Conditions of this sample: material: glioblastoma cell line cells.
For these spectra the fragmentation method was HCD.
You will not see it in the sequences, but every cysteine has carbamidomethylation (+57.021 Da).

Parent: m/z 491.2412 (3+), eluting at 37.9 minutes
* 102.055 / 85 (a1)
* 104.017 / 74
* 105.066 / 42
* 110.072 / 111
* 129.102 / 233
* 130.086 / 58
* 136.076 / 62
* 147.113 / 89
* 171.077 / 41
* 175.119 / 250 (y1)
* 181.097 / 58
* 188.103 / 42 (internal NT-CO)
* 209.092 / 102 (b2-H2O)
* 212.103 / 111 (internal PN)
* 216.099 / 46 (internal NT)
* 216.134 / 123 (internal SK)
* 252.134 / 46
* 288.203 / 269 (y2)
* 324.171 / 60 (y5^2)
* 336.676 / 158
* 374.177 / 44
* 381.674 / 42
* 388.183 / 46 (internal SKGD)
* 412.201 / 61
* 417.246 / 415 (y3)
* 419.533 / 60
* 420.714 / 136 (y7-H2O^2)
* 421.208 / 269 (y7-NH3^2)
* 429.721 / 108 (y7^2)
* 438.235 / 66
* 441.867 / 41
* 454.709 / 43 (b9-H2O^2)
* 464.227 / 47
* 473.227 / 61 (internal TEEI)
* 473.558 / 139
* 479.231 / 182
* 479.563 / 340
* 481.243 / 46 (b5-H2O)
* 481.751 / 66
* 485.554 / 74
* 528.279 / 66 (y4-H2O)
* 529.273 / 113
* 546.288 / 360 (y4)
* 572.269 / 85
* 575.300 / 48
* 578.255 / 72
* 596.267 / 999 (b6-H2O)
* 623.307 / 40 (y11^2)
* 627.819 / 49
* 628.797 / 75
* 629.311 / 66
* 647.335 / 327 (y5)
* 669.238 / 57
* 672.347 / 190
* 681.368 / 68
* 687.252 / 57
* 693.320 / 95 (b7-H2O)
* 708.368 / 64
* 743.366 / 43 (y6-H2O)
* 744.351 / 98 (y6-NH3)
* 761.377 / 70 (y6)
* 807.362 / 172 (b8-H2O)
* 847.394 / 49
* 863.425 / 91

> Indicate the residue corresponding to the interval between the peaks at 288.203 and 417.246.
A residue mass of 129.043, that of glutamate (E), matches the observed gap of 129.043.

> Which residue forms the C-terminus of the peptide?
R = arginine.

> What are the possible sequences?
EPSKGDPNTEEIR (confidence 99%)

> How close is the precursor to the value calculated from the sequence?
Referenced to the computed m/z of 491.2390, the error is +4.6 ppm.

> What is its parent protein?
Alpha-taxilin (TXLNA, P40222), residues 134 to 146.